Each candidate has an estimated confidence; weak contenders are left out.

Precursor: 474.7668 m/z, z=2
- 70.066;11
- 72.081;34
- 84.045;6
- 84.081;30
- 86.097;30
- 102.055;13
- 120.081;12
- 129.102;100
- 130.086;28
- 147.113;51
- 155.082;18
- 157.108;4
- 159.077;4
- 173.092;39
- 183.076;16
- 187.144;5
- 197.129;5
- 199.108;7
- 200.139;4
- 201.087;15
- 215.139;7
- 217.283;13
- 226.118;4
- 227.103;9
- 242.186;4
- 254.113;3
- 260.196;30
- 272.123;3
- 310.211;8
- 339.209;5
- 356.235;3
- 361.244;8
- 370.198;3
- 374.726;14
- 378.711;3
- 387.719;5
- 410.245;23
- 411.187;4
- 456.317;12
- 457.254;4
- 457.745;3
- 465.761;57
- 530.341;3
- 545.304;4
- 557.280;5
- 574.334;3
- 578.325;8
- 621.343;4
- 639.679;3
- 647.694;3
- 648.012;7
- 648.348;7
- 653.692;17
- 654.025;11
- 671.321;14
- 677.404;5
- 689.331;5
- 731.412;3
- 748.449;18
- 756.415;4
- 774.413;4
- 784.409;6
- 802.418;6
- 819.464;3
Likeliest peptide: EAAFRNIK
Probability correct: 99%
Mods: none | Chemical formula: C42H69N13O12 | Mass error: +0.2 ppm | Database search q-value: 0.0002
Assignments: {"y1": 147.113, "y2": 260.196, "y4": 530.341, "y5": 677.404, "y5++": 339.209, "y6": 748.449, "y6++": 374.726, "y7++": 410.245, "b2": 201.087, "b3": 272.123, "b6": 689.331, "b7": 802.418, "y1-H2O": 129.102, "y1-NH3": 130.086, "y2-H2O": 242.186, "y6-NH3": 731.412, "b2-H2O": 183.076, "b3-H2O": 254.113, "b5-H2O": 557.280, "b6-H2O": 671.321, "b7-H2O": 784.409, "a1": 102.055, "a2": 173.092, "p-H2O++": 465.761, "imm(E-H2O)": 84.045, "imm(K-NH3)": 84.081, "imm(L/I)": 86.097, "imm(F)": 120.081}

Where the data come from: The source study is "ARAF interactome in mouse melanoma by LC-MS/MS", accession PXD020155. Species of origin: Mus musculus. Enzyme: trypsin. Acquisition: HCD on Q Exactive HF-X.